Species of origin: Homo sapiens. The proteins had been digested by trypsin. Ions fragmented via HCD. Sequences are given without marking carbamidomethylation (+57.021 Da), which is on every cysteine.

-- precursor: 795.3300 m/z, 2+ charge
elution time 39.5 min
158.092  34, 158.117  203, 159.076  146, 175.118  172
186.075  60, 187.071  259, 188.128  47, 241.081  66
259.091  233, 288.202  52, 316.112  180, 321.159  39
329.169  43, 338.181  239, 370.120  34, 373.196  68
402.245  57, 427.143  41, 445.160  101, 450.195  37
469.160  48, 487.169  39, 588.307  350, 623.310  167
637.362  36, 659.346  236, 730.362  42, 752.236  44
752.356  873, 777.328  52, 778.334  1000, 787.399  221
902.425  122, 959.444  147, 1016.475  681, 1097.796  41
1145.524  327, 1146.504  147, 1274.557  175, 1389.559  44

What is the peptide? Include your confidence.
DAEEEGGDQAGQ[Deamidated]NIR
ID confidence: 90%
Other possibilities: DAEEEGGDQAGQN[Deamidated]IR (10%)
Same sequence; the site is what is uncertain.

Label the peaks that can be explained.
175.12 (y1) | 288.20 (y2) | 402.25 (y3) | 588.31 (y5) | 659.35 (y6) | 787.40 (y7) | 902.43 (y8) | 959.44 (y9) | 1016.48 (y10) | 1145.52 (y11) | 1274.56 (y12) | 187.07 (b2) | 316.11 (b3) | 445.16 (b4) | 158.09 (y1-NH3) | 427.14 (b4-H2O) | 159.08 (a2) | 241.08 (int EE-H2O) | 259.09 (int EE)